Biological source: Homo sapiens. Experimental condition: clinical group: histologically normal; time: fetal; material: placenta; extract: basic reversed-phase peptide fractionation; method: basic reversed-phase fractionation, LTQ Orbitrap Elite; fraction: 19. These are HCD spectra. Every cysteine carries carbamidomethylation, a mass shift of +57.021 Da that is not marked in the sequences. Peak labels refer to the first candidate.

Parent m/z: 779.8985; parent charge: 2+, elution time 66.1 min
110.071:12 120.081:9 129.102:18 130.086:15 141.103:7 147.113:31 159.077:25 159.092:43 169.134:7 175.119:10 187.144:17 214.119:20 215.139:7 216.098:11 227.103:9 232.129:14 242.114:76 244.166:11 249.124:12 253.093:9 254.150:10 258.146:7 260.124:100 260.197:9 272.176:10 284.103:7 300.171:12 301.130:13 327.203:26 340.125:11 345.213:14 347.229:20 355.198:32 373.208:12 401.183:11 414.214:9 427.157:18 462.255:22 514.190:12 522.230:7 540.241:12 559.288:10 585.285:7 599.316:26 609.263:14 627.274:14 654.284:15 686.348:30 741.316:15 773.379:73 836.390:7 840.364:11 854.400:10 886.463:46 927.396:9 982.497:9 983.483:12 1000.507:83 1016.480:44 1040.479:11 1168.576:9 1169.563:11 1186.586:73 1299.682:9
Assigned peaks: 147.113 is y1; 260.197 is y2; 347.229 is y3; 462.255 is y4; 599.316 is y5; 686.348 is y6; 773.379 is y7; 886.463 is y8; 1000.507 is y9; 1186.586 is y10; 159.077 is b2; 260.124 is b3; 373.208 is b4; 559.288 is b5; 129.102 is y1-H2O; 130.086 is y1-NH3; 982.497 is y9-H2O; 983.483 is y9-NH3; 1168.576 is y10-H2O; 1169.563 is y10-NH3; 585.285 is y10-NH3^2; 242.114 is b3-H2O; 355.198 is b4-H2O; 232.129 is a3; 345.213 is a4; 187.144 is TL-CO internal; 215.139 is TL internal; 253.093 is HD internal; 272.176 is LW-CO internal; 300.171 is LW internal; 301.130 is WN internal; 340.125 is SHD internal; 414.214 is LWN internal; 427.157 is SSHD internal; 110.071 is immonium H; 159.092 is immonium W
Potential peptides: {"TGTLWNLSSHDSIK": "very high"}
Formula: C68H107N19O23 | Precursor mass error: +2.4 ppm | Backbone bonds with an ion: 12 of 13 | Species: Homo sapiens | Order not fixed by the main ion series: T1-G2